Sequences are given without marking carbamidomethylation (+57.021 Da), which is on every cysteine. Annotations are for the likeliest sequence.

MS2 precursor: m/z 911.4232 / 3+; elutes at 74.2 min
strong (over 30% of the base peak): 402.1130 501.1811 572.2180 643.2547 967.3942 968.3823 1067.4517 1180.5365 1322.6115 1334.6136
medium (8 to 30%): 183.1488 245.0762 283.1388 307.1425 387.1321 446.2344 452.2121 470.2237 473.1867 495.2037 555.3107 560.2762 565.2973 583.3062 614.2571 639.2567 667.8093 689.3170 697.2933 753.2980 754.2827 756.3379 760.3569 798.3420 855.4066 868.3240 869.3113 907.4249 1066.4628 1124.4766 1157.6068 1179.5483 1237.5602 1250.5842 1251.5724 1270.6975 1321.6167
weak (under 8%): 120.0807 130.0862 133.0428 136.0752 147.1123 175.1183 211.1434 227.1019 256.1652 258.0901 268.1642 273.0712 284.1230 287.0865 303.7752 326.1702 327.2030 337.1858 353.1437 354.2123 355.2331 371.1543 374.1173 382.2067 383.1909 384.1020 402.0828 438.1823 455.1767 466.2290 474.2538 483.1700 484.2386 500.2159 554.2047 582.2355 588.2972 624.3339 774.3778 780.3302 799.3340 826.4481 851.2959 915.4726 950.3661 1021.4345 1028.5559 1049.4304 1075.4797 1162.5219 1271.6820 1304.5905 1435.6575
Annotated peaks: y1 +R (175.1183), y4 +PSS (446.2344), y5 +N (560.2762), y6 +E (689.3170), y7 +A (760.3569), y8 +F (907.4249), y9 +C (1067.4517), y10 +G (1124.4766), y11 +L (1237.5602), y12 +P (1334.6136), y12++ (667.8093), y13 +T (1435.6575), y19++ (1075.4797), b5 (484.2386), b6 +V (583.3062), y21-H2O++ (1180.5365), b4-H2O (337.1858), b5-H2O (466.2290), b6-H2O (565.2973), a6 (555.3107), internal PLG (268.1642), internal GPE (284.1230), internal PEV (326.1702), internal SGPE (371.1543), internal GPEV (383.1909), internal PCE (387.1321), internal PCEL (500.2159), internal PCELN (614.2571), Imm-F (120.0807), Imm-C(cam) (133.0428)
Rank 1: LSGPEVPCELNTTPLGCFAENPSSR, probability 99%
Mods: only the fixed ones
Calculated monoisotopic mass: 2731.2582 Da
Error: -3.8 ppm
Explained intensity: 29%
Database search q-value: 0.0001
Source protein: Uncharacterized protein LOC116287487 isoform X1 (LOC116287487, A0A6P8H3J9)
Residues: 278-302
Precursor neutral mass: 2731.248 Da

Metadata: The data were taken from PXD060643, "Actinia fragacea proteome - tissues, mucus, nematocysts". The sample material stems from Actinia fragacea. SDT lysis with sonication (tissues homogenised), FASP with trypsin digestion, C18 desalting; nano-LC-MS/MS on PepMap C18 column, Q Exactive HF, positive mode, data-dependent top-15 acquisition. Recorded for this sample: material: nematocysts; extract: SDT buffer protein extract, trypsin digest. Digestion: trypsin. The measurements were made on Q Exactive HF.